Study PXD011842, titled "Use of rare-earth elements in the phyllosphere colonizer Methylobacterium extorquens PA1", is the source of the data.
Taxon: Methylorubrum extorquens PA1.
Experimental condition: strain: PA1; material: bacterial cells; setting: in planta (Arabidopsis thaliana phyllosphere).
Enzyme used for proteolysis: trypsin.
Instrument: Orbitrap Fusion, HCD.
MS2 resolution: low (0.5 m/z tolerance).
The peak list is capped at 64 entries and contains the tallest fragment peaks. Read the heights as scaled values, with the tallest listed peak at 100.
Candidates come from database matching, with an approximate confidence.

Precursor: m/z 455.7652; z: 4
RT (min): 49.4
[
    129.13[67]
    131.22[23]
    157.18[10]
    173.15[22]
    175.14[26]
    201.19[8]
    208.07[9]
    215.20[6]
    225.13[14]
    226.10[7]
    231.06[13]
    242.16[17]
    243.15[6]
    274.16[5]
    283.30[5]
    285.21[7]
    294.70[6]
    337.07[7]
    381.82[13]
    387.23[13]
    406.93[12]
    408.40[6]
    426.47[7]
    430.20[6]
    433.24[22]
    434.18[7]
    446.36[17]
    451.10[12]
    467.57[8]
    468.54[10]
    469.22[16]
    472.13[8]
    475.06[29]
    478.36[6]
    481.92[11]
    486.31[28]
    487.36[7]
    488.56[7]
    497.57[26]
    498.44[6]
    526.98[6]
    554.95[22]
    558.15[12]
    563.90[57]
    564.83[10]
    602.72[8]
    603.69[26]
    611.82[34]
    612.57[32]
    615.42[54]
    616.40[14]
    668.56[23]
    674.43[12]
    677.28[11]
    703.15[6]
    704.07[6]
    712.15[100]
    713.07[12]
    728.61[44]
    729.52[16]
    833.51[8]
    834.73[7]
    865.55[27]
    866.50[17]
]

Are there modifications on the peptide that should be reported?
The answer is no.

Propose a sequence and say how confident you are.
LQGVSINDKHIEVIVR (confidence 0.99)

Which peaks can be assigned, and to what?
175.14 is y(1) | 225.13 is b(2)-NH3 | 242.16 is b(2) | 274.16 is y(2) | 387.23 is y(3) | 433.24 is y(7)²⁺ | 478.36 is b(9)²⁺ | 486.31 is y(4) | 487.36 is y(4) 13C | 497.57 is y(8)²⁺ | 554.95 is y(9)²⁺ | 611.82 is y(10)²⁺ | 615.42 is y(5) | 616.40 is y(5) 13C | 668.56 is y(11)²⁺ | 712.15 is y(12)²⁺ | 728.61 is y(6) | 729.52 is y(6) 13C | 865.55 is y(7) | 866.50 is y(7) 13C

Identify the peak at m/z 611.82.
The annotation at m/z 611.82 is y(10)²⁺, which stands for the last 10 residues (NDKHIEVIVR), charge 2+.

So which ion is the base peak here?
Ion: y(12)²⁺. m/z: 712.15. Corresponds to the last 12 residues (SINDKHIEVIVR), charge 2+.

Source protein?
DNA-directed RNA polymerase subunit beta' (rpoC, A9W8N9), residues 1245 to 1260.